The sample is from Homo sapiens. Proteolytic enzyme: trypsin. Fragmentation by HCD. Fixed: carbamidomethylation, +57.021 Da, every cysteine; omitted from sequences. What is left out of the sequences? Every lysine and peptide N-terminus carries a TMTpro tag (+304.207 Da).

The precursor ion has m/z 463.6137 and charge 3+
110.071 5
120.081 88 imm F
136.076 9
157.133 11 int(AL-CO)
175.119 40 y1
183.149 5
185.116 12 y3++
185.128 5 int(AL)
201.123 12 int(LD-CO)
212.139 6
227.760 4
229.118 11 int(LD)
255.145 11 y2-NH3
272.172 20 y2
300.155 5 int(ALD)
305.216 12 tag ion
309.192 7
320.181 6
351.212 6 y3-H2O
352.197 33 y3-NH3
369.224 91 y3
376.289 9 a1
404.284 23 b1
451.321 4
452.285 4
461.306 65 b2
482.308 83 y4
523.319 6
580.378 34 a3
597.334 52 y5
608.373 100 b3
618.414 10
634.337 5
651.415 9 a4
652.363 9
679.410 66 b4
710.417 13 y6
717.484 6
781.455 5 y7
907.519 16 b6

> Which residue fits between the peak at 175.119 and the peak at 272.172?
The gap comes to 97.053. The residue that fits is proline (P), residue mass 97.053.

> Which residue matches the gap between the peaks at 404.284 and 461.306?
A residue mass of 57.021, that of glycine (G), matches the observed gap of 57.022.

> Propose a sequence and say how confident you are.
VGFALDLPPR - 99%

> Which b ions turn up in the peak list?
b1, b2, b3, b4 and b6.